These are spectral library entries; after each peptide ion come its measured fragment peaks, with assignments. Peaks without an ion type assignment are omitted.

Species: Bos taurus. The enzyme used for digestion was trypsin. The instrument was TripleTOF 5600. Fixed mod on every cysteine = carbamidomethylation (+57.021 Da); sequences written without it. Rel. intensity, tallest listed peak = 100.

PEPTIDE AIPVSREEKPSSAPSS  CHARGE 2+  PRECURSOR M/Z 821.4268
> 86.097:9.9 = immonium L/I
> 157.134:36.1 = a2
> 193.079:13.7 = y2
> 272.122:7.9 = y3-H2O
> 290.137:87.7 = y3
> 343.162:9.9 = y4-H2O
> 624.383:5.9 = b6
> 698.351:25.4 = internal PVSREE
> 760.372:9.9 = y8
> 992.543:10.0 = b9-H2O
> 1010.558:57.7 = b9
> 1261.602:8.1 = y12
> 1324.727:100.0 = a13
> 1334.715:6.0 = b13-H2O
> 1352.725:53.7 = b13
> 1360.681:7.9 = y13
> 1440.725:9.8 = y14-NH3
> 1457.718:13.8 = y14
> 1641.846:7.9 = precursor
Probability: 99%

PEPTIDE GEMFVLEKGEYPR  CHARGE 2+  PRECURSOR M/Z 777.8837
> 84.081:44.4 = immonium K-NH3
> 86.099:35.5 = immonium L/I
> 104.051:35.5 = immonium M
> 136.074:80.0 = immonium Y
> 465.184:35.5 = b4
> 564.267:26.7 = y4
> 621.294:53.3 = y5
> 749.395:94.6 = y6
> 878.427:88.4 = y7
> 991.520:100.0 = y8
> 1090.590:62.2 = y9
Probability: 99%

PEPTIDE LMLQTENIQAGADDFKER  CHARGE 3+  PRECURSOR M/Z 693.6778
> 84.080:12.6 = immonium K-NH3
> 86.096:58.6 = immonium L/I
> 101.070:7.0 = immonium Q
> 120.081:22.5 = immonium F
> 217.137:51.6 = a2
> 245.129:23.0 = b2
> 405.183:7.0 = y6^2
> 432.254:15.5 = y3
> 472.234:5.7 = internal LQTE
> 809.368:12.7 = y6
> 880.406:9.9 = y7
> 937.427:46.9 = y8
> 1008.471:100.0 = y9
> 1119.510:26.2 = y10-NH3
> 1136.542:23.9 = y10
> 1249.599:12.7 = y11
Probability: 99%

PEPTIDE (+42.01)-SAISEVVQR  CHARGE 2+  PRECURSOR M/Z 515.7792
> 86.097:21.9 = immonium L/I
> 175.119:6.7 = y1
> 183.077:7.0 = b2-H2O
> 217.082:7.6 = internal SE
> 229.120:2.0 = internal EV
> 314.175:4.1 = b3
> 383.193:2.3 = b4-H2O
> 385.221:1.8 = y3-NH3
> 402.241:5.5 = y3
> 484.295:2.5 = y4-NH3
> 501.314:9.3 = y4
> 630.364:13.0 = y5
> 699.387:2.6 = y6-H2O
> 717.390:100.0 = y6
> 830.471:8.6 = y7
Probability: 99%

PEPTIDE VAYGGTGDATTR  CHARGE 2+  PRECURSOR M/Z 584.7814
> 136.076:93.2 = immonium Y
> 143.116:14.5 = a2
> 171.114:9.2 = b2
> 175.118:5.3 = y1
> 193.096:5.3 = internal YG-CO
> 221.091:8.8 = internal YG
> 259.140:3.9 = y2-NH3
> 276.161:3.9 = y2
> 360.191:4.0 = y3-NH3
> 431.218:2.7 = y4-NH3
> 448.248:43.9 = y4
> 546.246:2.7 = y5-NH3
> 620.299:23.6 = y6
> 721.346:8.4 = y7
> 761.331:3.9 = y8-NH3
> 778.364:33.2 = y8
> 817.378:10.5 = y9-H2O
> 835.389:100.0 = y9
> 980.456:2.7 = y10-H2O
> 998.456:52.6 = y10
> 1069.489:7.7 = y11
Probability: 99%